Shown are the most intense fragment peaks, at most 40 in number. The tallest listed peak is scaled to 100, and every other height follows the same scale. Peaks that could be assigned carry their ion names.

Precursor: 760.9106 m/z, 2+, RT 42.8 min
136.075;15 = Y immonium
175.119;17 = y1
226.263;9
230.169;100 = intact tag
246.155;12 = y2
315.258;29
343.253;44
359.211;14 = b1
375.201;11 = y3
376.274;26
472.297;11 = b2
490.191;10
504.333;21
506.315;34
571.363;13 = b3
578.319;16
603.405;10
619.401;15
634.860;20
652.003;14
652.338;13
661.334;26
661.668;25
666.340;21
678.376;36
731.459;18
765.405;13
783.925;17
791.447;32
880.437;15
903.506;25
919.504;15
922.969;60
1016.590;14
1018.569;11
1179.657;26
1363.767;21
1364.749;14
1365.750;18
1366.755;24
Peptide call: [TMT6plex]-EIVYPSIDEAR
Assignment confidence: 0.90
Could also be: none
Modifications: a TMT 6/10/11-plex tag on the N-terminus | Calculated mass: 1519.8085 Da | Bonds covered: 6 of 10 | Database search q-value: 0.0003 | Protein match: Phosphatidylinositol-3-phosphate phosphatase MTMR1 (MTMR1, Q13613) | Organism: Homo sapiens | Precursor neutral mass: 1519.807 Da

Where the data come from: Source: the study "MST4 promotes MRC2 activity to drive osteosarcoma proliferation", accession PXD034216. Material from Homo sapiens was analysed. Sample conditions: strain: SaOS-2; material: osteosarcoma cells; tmt mix: MST4 overexpression and empty vector control, three replicates each. Proteins were digested with trypsin. For these measurements the instrument was Orbitrap Fusion and fragmentation was done by HCD.